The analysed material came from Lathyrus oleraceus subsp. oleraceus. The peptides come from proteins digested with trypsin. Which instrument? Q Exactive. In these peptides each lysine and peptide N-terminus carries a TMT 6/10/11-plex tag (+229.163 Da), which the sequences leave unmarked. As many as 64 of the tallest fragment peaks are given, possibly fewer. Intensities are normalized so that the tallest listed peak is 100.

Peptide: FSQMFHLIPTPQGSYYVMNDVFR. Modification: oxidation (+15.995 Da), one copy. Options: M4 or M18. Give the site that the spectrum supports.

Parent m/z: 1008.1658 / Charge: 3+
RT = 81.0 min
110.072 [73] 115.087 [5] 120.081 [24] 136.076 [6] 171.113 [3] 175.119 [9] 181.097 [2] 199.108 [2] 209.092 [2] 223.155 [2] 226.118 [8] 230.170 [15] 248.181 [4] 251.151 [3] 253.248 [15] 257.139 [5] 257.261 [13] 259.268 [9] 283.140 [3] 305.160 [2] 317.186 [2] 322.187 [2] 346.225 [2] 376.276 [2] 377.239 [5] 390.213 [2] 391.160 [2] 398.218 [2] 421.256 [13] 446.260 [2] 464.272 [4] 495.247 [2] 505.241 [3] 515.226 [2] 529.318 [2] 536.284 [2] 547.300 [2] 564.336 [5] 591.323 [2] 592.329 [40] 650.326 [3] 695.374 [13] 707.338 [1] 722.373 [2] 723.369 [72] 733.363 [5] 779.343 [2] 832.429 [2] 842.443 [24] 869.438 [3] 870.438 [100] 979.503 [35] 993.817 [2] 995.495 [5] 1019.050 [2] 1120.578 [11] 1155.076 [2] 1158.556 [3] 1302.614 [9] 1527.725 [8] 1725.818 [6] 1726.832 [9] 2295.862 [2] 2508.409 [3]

The ions b4+ at 723.369, b5+ at 870.438 and b7+ at 1120.578 fit M18 and not M4. Position of the modification: M18. Written out: FSQMFHLIPTPQGSYYVM[Oxidation]NDVFR.

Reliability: 99%
Matched peaks: [(110.072, "imm H"), (120.081, "imm F"), (136.076, "imm Y"), (171.113, "int. PT-CO"), (175.119, "y1+"), (181.097, "int. PT-H2O"), (199.108, "int. PT"), (223.155, "int. HL-CO"), (226.118, "int. PQ"), (230.170, "whole tag"), (251.151, "int. HL"), (283.140, "int. PQG"), (305.160, "y2-NH3+"), (322.187, "y2+"), (377.239, "b1+"), (398.218, "int. FHL"), (421.256, "y3+"), (446.260, "b2-H2O+"), (464.272, "b2+"), (495.247, "b6-H2O++"), (536.284, "y4+"), (564.336, "a3+"), (592.329, "b3+"), (650.326, "y5+"), (695.374, "a4+"), (723.369, "b4+"), (733.363, "y6-CH4SO+"), (779.343, "y6-H2O+"), (832.429, "y7-CH4SO+"), (842.443, "a5+"), (870.438, "b5+"), (995.495, "y8-CH4SO+"), (1120.578, "b7+"), (1158.556, "y9-CH4SO+"), (1302.614, "y11-CH4SO+"), (1527.725, "y13-CH4SO+"), (1725.818, "y15-CH4SO+"), (1726.832, "y15-CH4SO+ isotope")]